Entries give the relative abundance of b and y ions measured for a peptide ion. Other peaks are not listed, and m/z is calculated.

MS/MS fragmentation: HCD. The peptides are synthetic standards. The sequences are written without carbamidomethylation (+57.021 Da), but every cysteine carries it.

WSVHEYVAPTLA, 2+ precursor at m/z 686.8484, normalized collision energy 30
203.139, 38 <y(2)>
304.187, 6 <y(3)>
401.239, 50 <y(4)>
451.214, 3 <b(7)²⁺>
472.277, 12 <y(5)>
486.732, 5 <b(8)²⁺>
510.246, 7 <b(4)>
535.259, 5 <b(9)²⁺>
585.783, 8 <b(10)²⁺>
639.289, 19 <b(5)>
802.352, 22 <b(6)>
901.420, 52 <b(7)>
972.457, 100 <b(8)>
1170.558, 24 <b(10)>

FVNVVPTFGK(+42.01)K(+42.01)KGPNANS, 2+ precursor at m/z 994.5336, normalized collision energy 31
247.144, 21 <b(2)>
361.187, 97 <b(3)>
460.255, 70 <b(4)>
559.324, 6 <b(5)>
687.342, 29 <y(7)>
715.375, 14 <y(13)²⁺>
857.448, 11 <y(8)>
1084.575, 17 <y(10)>
1231.643, 4 <y(11)>
1332.691, 4 <y(12)>
1429.743, 100 <y(13)>
1528.812, 12 <y(14)>

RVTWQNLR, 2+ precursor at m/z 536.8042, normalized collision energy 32
175.119, 100 <y(1)>
256.177, 8 <b(2)>
288.203, 4 <y(2)>
336.185, 8 <b(5)²⁺>
357.224, 16 <b(3)>
393.206, 8 <b(6)²⁺>
402.246, 4 <y(3)>
530.305, 12 <y(4)>
543.304, 24 <b(4)>
671.362, 36 <b(5)>
716.384, 16 <y(5)>
785.405, 60 <b(6)>
817.432, 52 <y(6)>
898.489, 44 <b(7)>
916.500, 64 <y(7)>

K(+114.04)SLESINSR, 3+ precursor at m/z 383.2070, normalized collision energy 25
175.119, 6 <y(1)>
245.143, 3 <y(4)²⁺>
262.151, 11 <y(2)>
288.659, 3 <y(5)²⁺>
330.177, 12 <b(2)>
376.194, 100 <y(3)>
443.261, 18 <b(3)>
489.278, 14 <y(4)>
572.304, 11 <b(4)>
576.310, 43 <y(5)>
659.336, 30 <b(5)>
705.353, 17 <y(6)>
772.420, 2 <b(6)>

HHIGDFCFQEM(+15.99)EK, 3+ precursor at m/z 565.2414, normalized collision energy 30
147.113, 10 <y(1)>
223.119, 3 <b(4)²⁺>
275.125, 51 <b(2)>
276.155, 5 <y(2)>
280.632, 40 <b(5)²⁺>
354.167, 20 <b(6)²⁺>
388.209, 16 <b(3)>
414.184, 11 <y(6)²⁺>
423.191, 38 <y(3)>
434.182, 27 <b(7)²⁺>
445.231, 7 <b(4)>
494.199, 9 <y(7)²⁺>
507.716, 5 <b(8)²⁺>
552.233, 58 <y(4)>
560.258, 94 <b(5)>
567.733, 2 <y(8)²⁺>
571.745, 6 <b(9)²⁺>
636.267, 3 <b(10)²⁺>
680.292, 62 <y(5)>
707.326, 100 <b(6)>
827.360, 96 <y(6)>
867.357, 48 <b(7)>
987.391, 20 <y(7)>
1014.425, 10 <b(8)>

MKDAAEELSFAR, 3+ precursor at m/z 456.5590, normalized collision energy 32
175.119, 22 <y(1)>
240.632, 2 <y(4)²⁺>
246.156, 17 <y(2)>
260.143, 4 <b(2)>
323.647, 2 <b(6)²⁺>
375.170, 5 <b(3)>
393.224, 27 <y(3)>
446.207, 5 <b(4)>
480.257, 100 <y(4)>
517.244, 6 <b(5)>
593.341, 29 <y(5)>
618.815, 2 <y(11)²⁺>
646.286, 9 <b(6)>
722.383, 12 <y(6)>
775.329, 15 <b(7)>
851.426, 2 <y(7)>
888.413, 1 <b(8)>

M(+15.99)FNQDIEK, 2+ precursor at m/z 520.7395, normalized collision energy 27
147.113, 42 <y(1)>
276.155, 37 <y(2)>
295.111, 33 <b(2)>
373.688, 3 <y(6)²⁺>
389.239, 24 <y(3)>
409.154, 11 <b(3)>
447.222, 3 <y(7)²⁺>
504.266, 25 <y(4)>
537.213, 7 <b(4)>
632.325, 25 <y(5)>
652.240, 11 <b(5)>
746.368, 100 <y(6)>
765.324, 5 <b(6)>
893.436, 25 <y(7)>